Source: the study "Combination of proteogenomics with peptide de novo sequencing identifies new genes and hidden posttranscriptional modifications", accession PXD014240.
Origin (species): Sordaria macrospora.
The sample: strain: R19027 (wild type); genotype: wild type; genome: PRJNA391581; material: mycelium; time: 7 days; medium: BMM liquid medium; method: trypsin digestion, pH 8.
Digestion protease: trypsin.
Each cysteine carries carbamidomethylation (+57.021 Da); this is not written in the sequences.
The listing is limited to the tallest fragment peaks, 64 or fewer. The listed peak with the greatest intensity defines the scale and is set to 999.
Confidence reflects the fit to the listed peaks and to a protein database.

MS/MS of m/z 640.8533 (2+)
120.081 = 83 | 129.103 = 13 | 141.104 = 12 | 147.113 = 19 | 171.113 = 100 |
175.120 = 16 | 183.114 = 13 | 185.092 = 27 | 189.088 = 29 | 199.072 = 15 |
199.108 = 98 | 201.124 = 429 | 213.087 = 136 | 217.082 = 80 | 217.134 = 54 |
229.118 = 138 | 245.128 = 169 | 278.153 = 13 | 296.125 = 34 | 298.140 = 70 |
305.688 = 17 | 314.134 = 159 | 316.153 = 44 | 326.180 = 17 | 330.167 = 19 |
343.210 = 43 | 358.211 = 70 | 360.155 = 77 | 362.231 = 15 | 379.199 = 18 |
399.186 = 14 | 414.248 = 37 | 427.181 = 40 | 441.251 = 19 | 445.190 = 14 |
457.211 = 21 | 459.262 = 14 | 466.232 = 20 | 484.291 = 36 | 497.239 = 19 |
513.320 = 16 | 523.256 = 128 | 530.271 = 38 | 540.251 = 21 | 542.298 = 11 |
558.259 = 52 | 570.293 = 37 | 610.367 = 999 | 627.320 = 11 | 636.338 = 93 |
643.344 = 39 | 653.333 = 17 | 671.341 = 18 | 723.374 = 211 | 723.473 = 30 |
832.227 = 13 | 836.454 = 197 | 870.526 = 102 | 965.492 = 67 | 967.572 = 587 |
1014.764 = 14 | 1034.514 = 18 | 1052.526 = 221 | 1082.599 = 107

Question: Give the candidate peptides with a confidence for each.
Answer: TPDPFLPVAPAR (99%)

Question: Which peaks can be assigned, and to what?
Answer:
* 120.081 = immonium F
* 171.113 = a(2)
* 175.120 = y(1)
* 185.092 = PD-CO internal
* 199.108 = b(2)
* 213.087 = PD internal
* 217.134 = PF-CO internal
* 245.128 = PF internal
* 296.125 = b(3)-H2O
* 305.688 = y(6) 2+
* 314.134 = b(3)
* 326.180 = y(3)-NH3
* 343.210 = y(3)
* 358.211 = PFL internal
* 360.155 = DPF internal
* 362.231 = y(7) 2+
* 414.248 = y(4)
* 457.211 = PDPF internal
* 484.291 = y(9) 2+
* 513.320 = y(5)
* 540.251 = b(5)-H2O
* 558.259 = b(5)
* 570.293 = PDPFL internal
* 610.367 = y(6)
* 643.344 = a(6)
* 653.333 = b(6)-H2O
* 671.341 = b(6)
* 870.526 = y(8)
* 967.572 = y(9)
* 1082.599 = y(10)
Probable second peptide in the scan: DLSELSLGSTMK (2+), giving y(1) 147.113, b(2) 229.118, y(2) 278.153, b(3) 316.153, y(3) 379.199, y(4) 466.232, y(5) 523.256, y(6) 636.338, y(7) 723.374, y(8) 836.454, y(10) 1052.526